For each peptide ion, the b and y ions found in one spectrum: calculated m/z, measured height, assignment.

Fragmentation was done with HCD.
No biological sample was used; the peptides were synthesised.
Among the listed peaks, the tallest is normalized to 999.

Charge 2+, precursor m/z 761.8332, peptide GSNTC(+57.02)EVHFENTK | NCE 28
775.373 [999] = y6
1163.515 [629] = y9
638.314 [555] = y5
632.785 [468] = y10²⁺
874.442 [453] = y7
689.806 [433] = y11²⁺
1003.484 [354] = y8
491.246 [281] = y4
362.203 [248] = y3
885.352 [247] = b8
360.151 [245] = b4
582.261 [226] = y9²⁺
1264.563 [208] = y10
147.113 [188] = y1
248.160 [184] = y2
1161.463 [184] = b10
1032.420 [167] = b9
1275.506 [152] = b11
733.322 [110] = y12²⁺
748.293 [109] = b7
1376.554 [107] = b12
649.225 [50] = b6
520.182 [37] = b5
259.104 [33] = b3
145.061 [29] = b2

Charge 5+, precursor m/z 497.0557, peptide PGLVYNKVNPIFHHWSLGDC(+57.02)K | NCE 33
307.143 [999] = y2
268.166 [658] = b3
479.192 [597] = y4
493.277 [580] = b9²⁺
367.234 [451] = b4
155.081 [431] = b2
1002.446 [383] = y8
865.387 [337] = y7
679.308 [325] = y6
147.113 [324] = y1
643.790 [317] = y10²⁺
592.276 [292] = y5
501.727 [252] = y8²⁺
570.256 [240] = y9²⁺
530.297 [154] = b5
436.255 [127] = b8²⁺
541.803 [125] = b10²⁺
772.435 [108] = b7
748.859 [80] = y12²⁺
700.332 [79] = y11²⁺
740.409 [70] = b13²⁺
871.504 [68] = b8
985.547 [65] = b9
855.414 [49] = y14²⁺
601.654 [48] = b15³⁺
805.880 [42] = y13²⁺

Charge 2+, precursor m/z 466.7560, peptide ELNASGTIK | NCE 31
690.378 [999] = y7
505.298 [759] = y5
576.335 [589] = y6
147.113 [374] = y1
418.266 [348] = y4
243.134 [126] = b2
260.197 [110] = y2
345.693 [103] = y7²⁺
361.245 [64] = y3
402.235 [50] = y8²⁺
357.177 [46] = b3

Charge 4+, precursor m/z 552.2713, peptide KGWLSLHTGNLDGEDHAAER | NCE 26
693.328 [999] = y19³⁺
692.808 [515] = y13²⁺
442.696 [378] = y8²⁺
642.284 [354] = y12²⁺
411.735 [258] = b7²⁺
446.236 [229] = y4
349.664 [217] = y6²⁺
292.151 [203] = y5²⁺
685.403 [189] = b6
661.846 [170] = b12²⁺
507.894 [158] = y14³⁺
612.294 [139] = y17³⁺
574.599 [131] = y16³⁺
375.199 [123] = y3
812.392 [116] = b15²⁺
587.617 [114] = b16³⁺
462.259 [111] = b8²⁺
754.878 [105] = b14²⁺
674.321 [101] = y18³⁺
761.337 [101] = y14²⁺
556.752 [96] = y10²⁺
500.210 [90] = y9²⁺
583.295 [76] = y5
613.773 [67] = y11²⁺
175.119 [67] = y1
611.296 [66] = b17³⁺
698.322 [59] = y6
861.396 [58] = y16²⁺
604.333 [57] = b11²⁺
822.462 [53] = b7
677.989 [51] = b19³⁺
999.413 [43] = y9
690.357 [40] = b13²⁺
403.224 [37] = b11³⁺
917.938 [35] = y17²⁺
490.769 [34] = b9²⁺
485.287 [33] = b4
462.208 [31] = y13³⁺
884.386 [30] = y8
186.124 [29] = b2
372.203 [25] = b3
414.186 [18] = y7²⁺
817.880 [17] = y15²⁺
634.975 [17] = b18³⁺
304.162 [14] = y2

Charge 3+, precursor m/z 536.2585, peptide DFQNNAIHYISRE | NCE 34
402.704 [999] = y6²⁺
804.400 [818] = y6
667.341 [758] = y5
608.807 [743] = y10²⁺
504.278 [460] = y4
263.103 [437] = b2
391.194 [423] = y3
672.836 [341] = y11²⁺
551.786 [284] = y9²⁺
494.764 [230] = y8²⁺
459.246 [215] = y7²⁺
917.484 [181] = y7
148.060 [121] = y1
988.521 [79] = y8
304.162 [64] = y2
1102.564 [47] = y9
690.284 [14] = b6
334.174 [12] = y5²⁺
746.371 [10] = y12²⁺

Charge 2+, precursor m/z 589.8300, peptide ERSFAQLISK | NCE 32
234.145 [999] = y2
832.431 [871] = b7
719.347 [663] = b6
945.515 [545] = b8
147.113 [505] = y1
525.309 [293] = y9²⁺
347.229 [215] = y3
416.719 [210] = b7²⁺
1032.547 [195] = b9
360.177 [193] = b6²⁺
1049.610 [176] = y9
591.289 [109] = b5
516.777 [104] = b9²⁺
460.313 [82] = y4
893.509 [59] = y8
286.151 [54] = b2
659.409 [34] = y6
588.372 [33] = y5
473.261 [28] = b8²⁺
373.183 [20] = b3
296.148 [16] = b5²⁺

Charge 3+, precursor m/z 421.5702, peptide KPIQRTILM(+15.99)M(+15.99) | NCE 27
475.811 [999] = b8²⁺
549.329 [654] = b9²⁺
166.053 [608] = y1
419.269 [313] = b7²⁺
467.298 [186] = b4
313.089 [167] = y2
426.173 [36] = y3
362.727 [29] = b6²⁺
837.531 [25] = b7
226.155 [23] = b2
950.615 [19] = b8
724.446 [11] = b6
924.464 [11] = y7
312.203 [11] = b5²⁺
339.239 [11] = b3

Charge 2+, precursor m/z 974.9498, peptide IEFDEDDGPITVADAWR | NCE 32
1085.574 [999] = y10
818.416 [719] = y7
243.134 [617] = b2
1028.552 [591] = y9
618.299 [536] = y5
432.235 [501] = y3
1200.601 [457] = y11
1315.628 [410] = y12
717.368 [335] = y6
1559.697 [238] = y14
175.119 [190] = y1
1444.670 [181] = y13
547.262 [173] = y4
1706.766 [172] = y15
361.198 [122] = y2
505.229 [87] = b4
931.500 [66] = y8
749.299 [37] = b6
864.326 [34] = b7
390.202 [34] = b3
1835.808 [23] = y16
514.780 [23] = y9²⁺
921.347 [18] = b8

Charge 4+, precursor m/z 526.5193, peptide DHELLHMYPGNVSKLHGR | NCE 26
532.802 [999] = y10²⁺
373.185 [457] = b6²⁺
617.661 [406] = y16³⁺
614.333 [373] = y11²⁺
679.854 [282] = y12²⁺
520.237 [257] = b8²⁺
253.093 [248] = b2
438.705 [231] = b7²⁺
482.283 [172] = y4
499.258 [146] = y13³⁺
608.304 [140] = b5
654.296 [130] = b11²⁺
369.199 [128] = y3
355.537 [104] = y10³⁺
697.410 [90] = y6
703.830 [79] = b12²⁺
745.363 [78] = b6
349.209 [75] = y6²⁺
578.959 [63] = b15³⁺
574.647 [60] = y15³⁺
241.645 [56] = y4²⁺
484.275 [55] = y9²⁺
747.346 [54] = b13²⁺
175.119 [52] = y1
495.220 [50] = b4
232.140 [50] = y2
876.403 [44] = b7
382.136 [43] = b3
597.274 [35] = b10²⁺
305.693 [28] = y5²⁺
409.891 [24] = y11³⁺
436.533 [19] = b11³⁺

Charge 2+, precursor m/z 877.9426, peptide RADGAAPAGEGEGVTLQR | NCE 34
343.172 [999] = b3
1412.713 [824] = y15
175.119 [305] = y1
673.399 [265] = y6
542.268 [254] = b6
896.422 [166] = b10
859.463 [164] = y8
1082.486 [156] = b12
1213.617 [137] = y12
1452.708 [135] = b16
1580.766 [116] = b17
228.146 [100] = b2
1339.624 [96] = b15
1527.740 [95] = y16
1139.508 [65] = b13
710.358 [64] = b8
1598.777 [61] = y17

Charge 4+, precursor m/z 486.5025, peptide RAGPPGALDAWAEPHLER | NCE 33
607.331 [999] = b7
651.357 [910] = y5
536.294 [607] = b6
851.437 [463] = y7
285.167 [406] = b3
326.182 [271] = y5²⁺
780.400 [252] = y6
519.262 [214] = y8²⁺
304.162 [153] = y2
304.169 [153] = b7²⁺
175.119 [130] = y1
426.222 [126] = y7²⁺
382.220 [123] = b4
835.442 [108] = b9
781.392 [103] = y14²⁺
612.294 [102] = y10²⁺
417.246 [95] = y3
554.780 [95] = y9²⁺
1037.516 [77] = y8
277.656 [75] = y4²⁺
554.305 [73] = y4
720.415 [57] = b8
240.140 [45] = b5²⁺
268.651 [41] = b6²⁺
906.479 [36] = b10
390.704 [29] = y6²⁺
1108.553 [25] = y9
668.836 [22] = y11²⁺
546.783 [21] = b11²⁺
191.614 [20] = b4²⁺
228.146 [20] = b2
418.225 [18] = b9²⁺
1223.580 [18] = y10
360.711 [17] = b8²⁺
479.272 [15] = b5
695.349 [14] = b14²⁺
732.865 [11] = y13²⁺
370.189 [10] = y9³⁺

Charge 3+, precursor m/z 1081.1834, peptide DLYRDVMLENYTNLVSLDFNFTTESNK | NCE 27
870.917 [999] = b14²⁺
1402.649 [827] = y12
1202.532 [524] = y10
1006.503 [378] = b8
1135.545 [337] = b9
1315.616 [303] = y11
1501.717 [301] = y13
1087.505 [285] = y9
1249.588 [262] = b10
893.419 [253] = b7
706.829 [250] = b11²⁺
940.437 [214] = y8
679.326 [208] = y6
1412.651 [188] = b11
348.188 [180] = y3
826.394 [172] = y7
757.353 [156] = b12²⁺
578.278 [150] = y5
762.378 [143] = b6
1513.699 [129] = b12
814.375 [113] = b13²⁺
1839.895 [86] = b15
625.298 [66] = b10²⁺
920.451 [61] = b15²⁺
477.230 [58] = y4
147.113 [57] = y1
1020.509 [51] = b17²⁺
1740.826 [47] = b14
1208.578 [45] = b20²⁺